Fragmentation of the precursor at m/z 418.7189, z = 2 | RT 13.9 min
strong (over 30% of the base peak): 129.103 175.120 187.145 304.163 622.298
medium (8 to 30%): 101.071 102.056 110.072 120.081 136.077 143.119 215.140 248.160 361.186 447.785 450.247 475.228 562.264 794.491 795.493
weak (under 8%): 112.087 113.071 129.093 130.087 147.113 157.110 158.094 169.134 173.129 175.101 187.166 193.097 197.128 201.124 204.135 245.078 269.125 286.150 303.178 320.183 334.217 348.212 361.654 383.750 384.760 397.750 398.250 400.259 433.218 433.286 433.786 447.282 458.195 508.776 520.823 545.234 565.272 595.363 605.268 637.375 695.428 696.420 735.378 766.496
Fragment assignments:
y1+ +R	175.120
y2+ +Q	303.178
y3+ +F	450.247
y4+ +D	565.272
y5+ +G	622.298
y6+ +L	735.378
b2+ +TL	215.140
y1-H2O+	157.110
y1-NH3+	158.094
y2-NH3+	286.150
y3-NH3+	433.218
y5-NH3+	605.268
b2-H2O+	197.128
a2+	187.145
imm Q	101.071
imm R-NH3	112.087
imm F	120.081
Peptide: TLGDFQR
Certainty: very strong, 99%
Calculated monoisotopic mass: 835.4188 Da | Precursor error: +5.3 ppm | Backbone bonds with an ion: 6 of 6 | Precursor neutral mass: 835.423 Da

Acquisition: The sample derives from Acididesulfobacillus acetoxydans. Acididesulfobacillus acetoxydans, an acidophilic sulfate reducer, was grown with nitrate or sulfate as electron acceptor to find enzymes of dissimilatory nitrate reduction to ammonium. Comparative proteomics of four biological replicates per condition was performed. Sample conditions: strain: DSM 29876; material: cells; medium: anoxic basal medium with glycerol and yeast extract; time: mid-exponential phase; treatment: nitrate as electron acceptor (20 mM nitrate). The enzyme used for digestion was trypsin. The fragmentation method was HCD, and the measurements were made on Orbitrap Exploris 480.